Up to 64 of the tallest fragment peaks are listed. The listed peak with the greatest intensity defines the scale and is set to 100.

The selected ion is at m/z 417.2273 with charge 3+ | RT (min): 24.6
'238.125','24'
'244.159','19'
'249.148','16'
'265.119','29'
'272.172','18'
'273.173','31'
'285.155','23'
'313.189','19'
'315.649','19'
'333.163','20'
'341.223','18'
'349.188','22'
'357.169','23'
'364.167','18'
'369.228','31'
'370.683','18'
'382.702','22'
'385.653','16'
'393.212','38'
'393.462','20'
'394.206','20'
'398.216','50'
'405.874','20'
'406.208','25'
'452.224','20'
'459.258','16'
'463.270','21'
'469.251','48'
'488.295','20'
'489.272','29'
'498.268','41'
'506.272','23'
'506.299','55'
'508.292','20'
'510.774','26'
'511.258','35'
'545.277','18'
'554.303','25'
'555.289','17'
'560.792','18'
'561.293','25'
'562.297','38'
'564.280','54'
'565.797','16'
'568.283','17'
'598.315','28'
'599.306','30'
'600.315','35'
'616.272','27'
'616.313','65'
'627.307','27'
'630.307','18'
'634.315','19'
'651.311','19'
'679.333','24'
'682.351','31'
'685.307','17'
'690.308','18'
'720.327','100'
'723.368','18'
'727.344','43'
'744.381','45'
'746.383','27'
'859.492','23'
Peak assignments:
  398.216 y3
  469.251 y4
  616.313 y5
  744.381 y6
  510.774 y8++
  561.293 y9++
  393.212 b3
  506.299 b4
  452.224 y4-NH3
  599.306 y5-NH3
  727.344 y6-NH3
  488.295 b4-H2O
  489.272 b4-NH3
  382.702 b6-NH3++
Candidate: KTYIQFAHNK (99%)
Mods: none
Molecular formula: C58H88N16O15
Monoisotopic mass: 1248.6615 Da
Error: -1.1 ppm
Bonds covered: 7 of 9
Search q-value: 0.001
Precursor neutral mass: 1248.660 Da

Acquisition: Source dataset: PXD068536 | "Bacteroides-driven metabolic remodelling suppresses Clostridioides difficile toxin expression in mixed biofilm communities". Sample: Phocaeicola dorei CL02T00C15. Experimental condition: strain: CL02T00C15; medium: SAB+ broth. Protein digestion was performed with trypsin. Measured on timsTOF Pro.